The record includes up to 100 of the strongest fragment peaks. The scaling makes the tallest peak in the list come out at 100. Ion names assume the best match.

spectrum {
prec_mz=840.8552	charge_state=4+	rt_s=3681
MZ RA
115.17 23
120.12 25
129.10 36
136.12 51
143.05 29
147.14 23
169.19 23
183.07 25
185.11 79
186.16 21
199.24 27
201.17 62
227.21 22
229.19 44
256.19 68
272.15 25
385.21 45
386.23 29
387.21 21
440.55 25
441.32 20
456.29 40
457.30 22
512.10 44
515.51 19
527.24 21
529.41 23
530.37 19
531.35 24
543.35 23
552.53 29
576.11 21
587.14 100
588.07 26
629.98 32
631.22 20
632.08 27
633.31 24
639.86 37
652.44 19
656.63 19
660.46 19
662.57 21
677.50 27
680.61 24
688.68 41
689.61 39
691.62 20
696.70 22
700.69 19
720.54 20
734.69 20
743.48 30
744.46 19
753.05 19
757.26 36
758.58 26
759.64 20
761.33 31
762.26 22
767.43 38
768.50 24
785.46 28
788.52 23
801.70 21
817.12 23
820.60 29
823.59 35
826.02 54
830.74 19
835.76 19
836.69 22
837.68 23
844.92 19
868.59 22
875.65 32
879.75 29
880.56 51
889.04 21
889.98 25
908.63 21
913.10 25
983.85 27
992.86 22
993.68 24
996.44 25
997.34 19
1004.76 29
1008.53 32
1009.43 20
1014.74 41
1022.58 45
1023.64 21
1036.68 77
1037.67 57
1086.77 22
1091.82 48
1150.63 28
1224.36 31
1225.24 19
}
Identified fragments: 147.14 y1 +K, 1008.53 y9, 720.54 y13(2+), 820.60 y15(2+) +AE, 913.10 y17(2+) +GQ, 1036.68 y19(2+) +SC(cam), 1150.63 y21(2+) +EV, 767.43 y21(3+), 1224.36 y22(2+) +M(ox), 185.11 b2 +(ac)-AA, 256.19 b3 +A, 385.21 b4 +E, 456.29 b5 +A, 527.24 b6 +A, 129.10 y1-H2O, 788.52 b15-H2O(2+), 992.86 y18(2+) or y27(3+), 836.69 parent-H2O(4+), 1009.43 y9 13C
Likeliest peptide: (ac)-AAAEAANC(cam)IM(ox)EVSC(cam)GQAESSEKPNAEDM(ox)TSK - 99%
Modifications: acetylation on the N-terminus, carbamidomethylation on C8, oxidation on M10, carbamidomethylation on C14 and oxidation on M28
Calculated monoisotopic mass: 3359.3898 Da
Precursor error: +0.6 ppm
Matched intensity: 23%
Observed mass: 3359.392 Da
Order taken from the database: A1-A2, N7-I9, E11-V12, S13-C14, G15-Q16, A17-E18, S19-K22, P23-S30

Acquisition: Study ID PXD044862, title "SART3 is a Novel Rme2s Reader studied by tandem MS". Sample source (organism): Homo sapiens. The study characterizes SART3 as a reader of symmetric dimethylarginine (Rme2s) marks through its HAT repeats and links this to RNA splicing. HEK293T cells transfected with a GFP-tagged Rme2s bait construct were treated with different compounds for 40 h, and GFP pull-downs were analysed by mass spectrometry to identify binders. Recorded for this sample: strain: HEK293T; material: cells; extract: GFP-Trap immunoprecipitation. Cleavage enzyme: trypsin. Spectra were recorded on Orbitrap Fusion using HCD fragmentation. Fragments were measured at unit resolution, so match them within 0.5 m/z.